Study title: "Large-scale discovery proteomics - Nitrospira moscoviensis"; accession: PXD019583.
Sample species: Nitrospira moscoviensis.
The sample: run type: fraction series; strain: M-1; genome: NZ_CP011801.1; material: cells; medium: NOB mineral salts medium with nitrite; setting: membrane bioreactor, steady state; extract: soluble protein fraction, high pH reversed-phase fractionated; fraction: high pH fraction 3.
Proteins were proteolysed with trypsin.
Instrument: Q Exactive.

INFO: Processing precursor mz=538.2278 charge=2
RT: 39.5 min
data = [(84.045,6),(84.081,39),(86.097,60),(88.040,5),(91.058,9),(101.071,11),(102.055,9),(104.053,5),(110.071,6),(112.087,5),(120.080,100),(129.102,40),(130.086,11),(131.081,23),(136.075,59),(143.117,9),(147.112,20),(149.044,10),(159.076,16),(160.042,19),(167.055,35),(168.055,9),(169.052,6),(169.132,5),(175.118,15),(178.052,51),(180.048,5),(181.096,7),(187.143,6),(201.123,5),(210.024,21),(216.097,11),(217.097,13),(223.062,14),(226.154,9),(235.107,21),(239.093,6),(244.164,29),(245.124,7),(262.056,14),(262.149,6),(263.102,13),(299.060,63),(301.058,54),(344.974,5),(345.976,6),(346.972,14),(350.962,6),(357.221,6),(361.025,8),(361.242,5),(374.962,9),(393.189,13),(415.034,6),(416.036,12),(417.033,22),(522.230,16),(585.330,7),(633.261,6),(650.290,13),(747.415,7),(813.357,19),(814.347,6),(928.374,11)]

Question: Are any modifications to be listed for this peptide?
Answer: Modifications to report: none.

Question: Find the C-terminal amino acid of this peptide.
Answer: It is arginine (R).

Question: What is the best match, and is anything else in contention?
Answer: FDYQEMSR (99%)

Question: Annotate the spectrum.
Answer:
84.045  imm(E-H2O)
88.040  imm(D)
101.071  imm(Q)
102.055  imm(E)
104.053  imm(M)
112.087  imm(R-NH3)
120.080  imm(F)
136.075  imm(Y)
175.118  y1
235.107  a2
245.124  y2-NH3
262.149  y2
263.102  b2
393.189  y3
522.230  y4
633.261  y5-NH3
650.290  y5
813.357  y6
928.374  y7

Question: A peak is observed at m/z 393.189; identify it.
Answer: The ion at m/z 393.189 is y3, corresponding to the last 3 residues (MSR), charge 1+.

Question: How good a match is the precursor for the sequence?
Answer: The error is -2.8 ppm relative to the theoretical m/z of 538.2293.

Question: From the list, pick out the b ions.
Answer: b2.